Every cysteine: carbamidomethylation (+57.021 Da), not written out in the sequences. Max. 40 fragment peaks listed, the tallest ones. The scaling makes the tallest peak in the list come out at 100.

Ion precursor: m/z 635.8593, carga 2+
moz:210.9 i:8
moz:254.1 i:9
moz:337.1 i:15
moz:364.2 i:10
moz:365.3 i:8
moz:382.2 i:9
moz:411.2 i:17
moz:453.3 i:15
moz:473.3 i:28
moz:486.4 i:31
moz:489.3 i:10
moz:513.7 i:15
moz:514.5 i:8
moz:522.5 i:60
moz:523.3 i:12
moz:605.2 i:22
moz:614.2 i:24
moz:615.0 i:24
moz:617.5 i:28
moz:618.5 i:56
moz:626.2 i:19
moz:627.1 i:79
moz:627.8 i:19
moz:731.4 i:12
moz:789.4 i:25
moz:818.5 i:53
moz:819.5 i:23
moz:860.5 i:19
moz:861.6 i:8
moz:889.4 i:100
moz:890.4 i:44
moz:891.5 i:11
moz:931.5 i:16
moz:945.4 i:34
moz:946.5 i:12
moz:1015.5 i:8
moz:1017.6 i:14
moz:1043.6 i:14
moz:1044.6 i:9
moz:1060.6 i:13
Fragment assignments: 489.3 y4, 618.5 y5, 731.4 y6, 818.5 y7, 889.4 y8, 1017.6 y9, 254.1 b2, 382.2 b3, 453.3 b4, 364.2 b3-H2O, 627.1 prec-H2O²⁺, 819.5 y7 isotope, 890.4 y8 isotope
Best hit: [Delta:H(2)C(2)]-NLKASLENSLR
Conf.: moderate
Next best: none in contention

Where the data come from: The sample was prepared from Homo sapiens. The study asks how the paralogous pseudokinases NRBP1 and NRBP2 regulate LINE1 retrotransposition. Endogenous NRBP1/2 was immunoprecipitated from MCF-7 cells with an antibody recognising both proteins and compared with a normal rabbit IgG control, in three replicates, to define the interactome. Experimental condition: strain: MCF-7; material: cells; extract: immunoprecipitate, in-gel trypsin digest. Enzyme used for proteolysis: trypsin. Fragment m/z values are accurate only to about 0.5.